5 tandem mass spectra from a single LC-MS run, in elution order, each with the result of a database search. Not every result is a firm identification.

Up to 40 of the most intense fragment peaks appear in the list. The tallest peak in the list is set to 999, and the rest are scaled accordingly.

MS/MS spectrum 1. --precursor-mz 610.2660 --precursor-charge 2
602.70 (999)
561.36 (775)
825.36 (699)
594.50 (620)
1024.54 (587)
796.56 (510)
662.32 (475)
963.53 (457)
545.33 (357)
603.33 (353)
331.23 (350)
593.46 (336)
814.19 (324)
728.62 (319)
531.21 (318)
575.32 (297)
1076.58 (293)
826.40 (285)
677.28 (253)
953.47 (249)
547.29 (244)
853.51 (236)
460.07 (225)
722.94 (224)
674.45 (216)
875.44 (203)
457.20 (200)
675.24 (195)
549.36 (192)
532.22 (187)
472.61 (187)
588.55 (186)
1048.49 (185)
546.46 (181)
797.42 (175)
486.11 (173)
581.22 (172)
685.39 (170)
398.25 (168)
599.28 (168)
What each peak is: nothing assigned
Putative peptide: unidentified

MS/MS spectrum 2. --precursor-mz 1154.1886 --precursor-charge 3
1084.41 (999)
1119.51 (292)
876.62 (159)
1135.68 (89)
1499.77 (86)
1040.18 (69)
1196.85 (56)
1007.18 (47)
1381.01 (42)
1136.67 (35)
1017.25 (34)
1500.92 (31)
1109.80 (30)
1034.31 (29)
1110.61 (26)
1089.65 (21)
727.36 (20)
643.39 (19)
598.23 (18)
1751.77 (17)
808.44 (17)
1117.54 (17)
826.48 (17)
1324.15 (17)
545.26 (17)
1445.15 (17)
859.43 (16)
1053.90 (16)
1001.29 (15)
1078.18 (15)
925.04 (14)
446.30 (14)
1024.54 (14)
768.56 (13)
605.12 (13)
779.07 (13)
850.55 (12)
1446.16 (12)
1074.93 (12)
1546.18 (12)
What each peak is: nothing assigned
Putative peptide: unidentified

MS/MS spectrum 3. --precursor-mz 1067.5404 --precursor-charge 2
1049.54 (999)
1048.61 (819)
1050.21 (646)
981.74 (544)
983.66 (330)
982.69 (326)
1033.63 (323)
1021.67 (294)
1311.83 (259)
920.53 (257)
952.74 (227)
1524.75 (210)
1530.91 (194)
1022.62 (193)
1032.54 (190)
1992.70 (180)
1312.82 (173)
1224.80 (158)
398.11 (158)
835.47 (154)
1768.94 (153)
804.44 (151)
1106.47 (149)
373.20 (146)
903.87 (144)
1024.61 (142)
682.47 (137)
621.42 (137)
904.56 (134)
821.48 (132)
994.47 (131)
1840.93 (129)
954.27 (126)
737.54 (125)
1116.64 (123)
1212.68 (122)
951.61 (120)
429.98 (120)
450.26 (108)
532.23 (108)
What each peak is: nothing assigned
Putative peptide: none found

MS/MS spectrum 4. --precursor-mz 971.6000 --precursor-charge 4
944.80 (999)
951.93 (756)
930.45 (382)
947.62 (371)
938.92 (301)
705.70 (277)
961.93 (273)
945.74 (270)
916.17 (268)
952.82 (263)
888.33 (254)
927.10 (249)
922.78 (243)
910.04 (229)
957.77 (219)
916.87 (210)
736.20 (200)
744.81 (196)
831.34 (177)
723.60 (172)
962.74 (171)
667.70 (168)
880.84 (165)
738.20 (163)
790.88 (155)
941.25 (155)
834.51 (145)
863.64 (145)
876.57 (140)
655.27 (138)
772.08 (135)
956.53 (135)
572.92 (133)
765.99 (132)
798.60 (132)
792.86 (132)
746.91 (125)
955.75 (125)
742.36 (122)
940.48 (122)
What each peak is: nothing assigned
Putative peptide: no confident match

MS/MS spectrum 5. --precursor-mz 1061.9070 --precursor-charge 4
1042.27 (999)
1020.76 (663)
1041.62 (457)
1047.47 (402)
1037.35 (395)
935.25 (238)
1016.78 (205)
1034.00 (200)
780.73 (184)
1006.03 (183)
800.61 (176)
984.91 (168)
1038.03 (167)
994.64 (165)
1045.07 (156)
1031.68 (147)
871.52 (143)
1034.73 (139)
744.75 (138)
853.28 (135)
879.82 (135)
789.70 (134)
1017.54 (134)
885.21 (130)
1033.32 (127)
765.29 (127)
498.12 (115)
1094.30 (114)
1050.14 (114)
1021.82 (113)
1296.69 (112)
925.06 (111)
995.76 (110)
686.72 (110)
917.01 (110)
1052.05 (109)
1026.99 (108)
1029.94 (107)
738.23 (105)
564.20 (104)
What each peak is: nothing assigned
Putative peptide: no confident match

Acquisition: Organism(s): Canis lupus familiaris. The study asks how the exocyst subunit Exoc5, needed for ciliogenesis, affects the number and protein content of extracellular vesicles released by kidney tubule (MDCK) cells. Vesicles from control, Exoc5 knockdown and EXOC5 overexpressing MDCK cells, each in triplicate, were analysed by shotgun proteomics. Sample details: strain: MDCK; material: extracellular vesicles from conditioned medium; medium: MEM with 5% exosome-depleted FBS; extract: ultracentrifugation pellet, tryptic digest. Cleavage enzyme: trypsin. MS used: LTQ Orbitrap Elite. The fragment scans are low resolution (about ±0.5 m/z).